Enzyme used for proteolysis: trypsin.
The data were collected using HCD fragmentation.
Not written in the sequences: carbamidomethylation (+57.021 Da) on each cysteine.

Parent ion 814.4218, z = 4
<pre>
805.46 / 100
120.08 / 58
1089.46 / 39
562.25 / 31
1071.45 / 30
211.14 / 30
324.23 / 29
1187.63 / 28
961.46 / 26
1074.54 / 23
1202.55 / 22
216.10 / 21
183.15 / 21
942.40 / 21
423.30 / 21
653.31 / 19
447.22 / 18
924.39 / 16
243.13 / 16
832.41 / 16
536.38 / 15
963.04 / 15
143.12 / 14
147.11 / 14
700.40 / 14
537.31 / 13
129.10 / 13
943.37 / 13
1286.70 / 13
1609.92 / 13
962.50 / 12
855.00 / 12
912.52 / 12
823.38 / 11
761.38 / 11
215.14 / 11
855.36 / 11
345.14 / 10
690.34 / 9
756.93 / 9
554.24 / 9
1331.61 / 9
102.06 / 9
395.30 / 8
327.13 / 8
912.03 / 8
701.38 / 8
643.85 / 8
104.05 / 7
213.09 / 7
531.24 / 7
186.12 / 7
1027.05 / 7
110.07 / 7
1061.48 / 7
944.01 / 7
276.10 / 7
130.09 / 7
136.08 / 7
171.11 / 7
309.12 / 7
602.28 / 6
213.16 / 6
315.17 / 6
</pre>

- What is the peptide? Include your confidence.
  1. AVMDHVSDSFLETNVPLLVLIEAAKN[Deamidated]GNEK, 0.98

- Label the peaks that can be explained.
  147.11 -> y1; 447.22 -> y4; 562.25 -> y5; 690.34 -> y6; 761.38 -> y7; 832.41 -> y8; 961.46 -> y9; 1074.54 -> y10; 1187.63 -> y11; 1286.70 -> y12; 643.85 -> y12++; 700.40 -> y13++; 756.93 -> y14++; 1609.92 -> y15; 805.46 -> y15++; 537.31 -> y15+++; 855.00 -> y16++; 912.03 -> y17++; 1027.05 -> y19++; 171.11 -> b2; 554.24 -> b5; 653.31 -> b6; 855.36 -> b8; 942.40 -> b9; 1089.46 -> b10; 1202.55 -> b11; 1331.61 -> b12; 823.38 -> b15++; 129.10 -> y1-H2O; 130.09 -> y1-NH3; 924.39 -> b9-H2O; 1071.45 -> b10-H2O; 143.12 -> a2; 1061.48 -> a10; 183.15 -> int PL-CO; 211.14 -> int PL; 213.16 -> int LV; 215.14 -> int LE-CO; 216.10 -> int TN; 243.13 -> int LE; 315.17 -> int TNV; 324.23 -> int PLL; 327.13 -> int ETN-H2O; 345.14 -> int ETN; 423.30 -> int VPLL; 536.38 -> int PLLVL; 102.06 -> Imm-E; 104.05 -> Imm-M; 110.07 -> Imm-H; 120.08 -> Imm-F; 912.52 -> y17++ 13C

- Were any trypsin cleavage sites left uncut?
  Missed cleavage count: 1; located after K25.

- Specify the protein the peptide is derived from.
  Catenin alpha-1 (CTNNA1, P35221), residues 385 to 414.

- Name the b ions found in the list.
  b2, b5, b6, b8, b9, b10, b11, b12 and b15.

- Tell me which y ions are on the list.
  y1, y4, y5, y6, y7, y8, y9, y10, y11, y12, y13, y14, y15, y16, y17 and y19.